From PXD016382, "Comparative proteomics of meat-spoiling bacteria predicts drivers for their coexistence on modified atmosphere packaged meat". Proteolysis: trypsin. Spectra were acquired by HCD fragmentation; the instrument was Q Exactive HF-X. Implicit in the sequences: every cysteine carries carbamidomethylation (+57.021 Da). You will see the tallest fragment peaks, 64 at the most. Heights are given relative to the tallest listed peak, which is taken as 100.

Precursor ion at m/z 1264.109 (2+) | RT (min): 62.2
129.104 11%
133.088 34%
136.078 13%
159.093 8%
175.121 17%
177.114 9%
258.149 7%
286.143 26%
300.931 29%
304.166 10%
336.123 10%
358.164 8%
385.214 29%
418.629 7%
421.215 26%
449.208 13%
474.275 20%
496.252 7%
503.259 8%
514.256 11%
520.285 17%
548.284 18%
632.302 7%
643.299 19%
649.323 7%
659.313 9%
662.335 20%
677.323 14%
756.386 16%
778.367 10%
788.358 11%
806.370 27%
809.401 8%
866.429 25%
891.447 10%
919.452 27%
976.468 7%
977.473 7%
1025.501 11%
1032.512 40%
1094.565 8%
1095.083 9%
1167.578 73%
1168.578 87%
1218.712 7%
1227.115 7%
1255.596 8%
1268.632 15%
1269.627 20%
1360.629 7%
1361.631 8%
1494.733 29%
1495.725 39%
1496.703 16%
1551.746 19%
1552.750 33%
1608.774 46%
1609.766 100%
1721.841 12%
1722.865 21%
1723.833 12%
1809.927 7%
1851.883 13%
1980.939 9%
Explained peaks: [(175.121, "y1 +R"), (304.166, "y2 +E"), (474.275, "y4 +GL"), (662.335, "y6 +GM"), (809.401, "y7 +F"), (866.429, "y8 +G"), (1167.578, "y11 +PGF"), (1268.632, "y12 +T"), (1494.733, "y14 +PE"), (1551.746, "y15 +G"), (1608.774, "y16 +G"), (1721.841, "y17 +I"), (336.123, "b3 +YN[+0.9840]G"), (449.208, "b4 +L"), (548.284, "b5 +V"), (677.323, "b6 +E"), (806.370, "b7 +E"), (919.452, "b8 +I"), (976.468, "b9 +G"), (1360.629, "b13"), (659.313, "b6-H2O"), (788.358, "b7-H2O"), (1496.703, "b15-H2O"), (421.215, "a4"), (520.285, "a5"), (649.323, "a6"), (778.367, "a7"), (1255.596, "parent-NH3 2+"), (286.143, "N[+0.9840]GL internal"), (358.164, "VEE internal"), (385.214, "N[+0.9840]GLV internal"), (136.078, "imm Y"), (977.473, "b9 iso1"), (1168.578, "y11 iso1"), (1269.627, "y12 iso1"), (1361.631, "b13 iso1"), (1495.725, "y14 iso1"), (1552.750, "y15 iso1")]
Possible identities:
- YN[+0.9840]GLVEEIGGPETPGFGFGMGLER | 95%
Mods: deamidation on N2
Formula: C113H167N27O37S
Explained intensity: 65%
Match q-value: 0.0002
Protein match: Histidine--tRNA ligase (hisS, A0AAW9JWI3)
Protein positions: 290-313
Organism: Carnobacterium maltaromaticum
Neutral mass: 2526.203 Da
Order not fixed by the main ion series: Y1-G3, P11-E12, P14-F16, G19-M20, G21-L22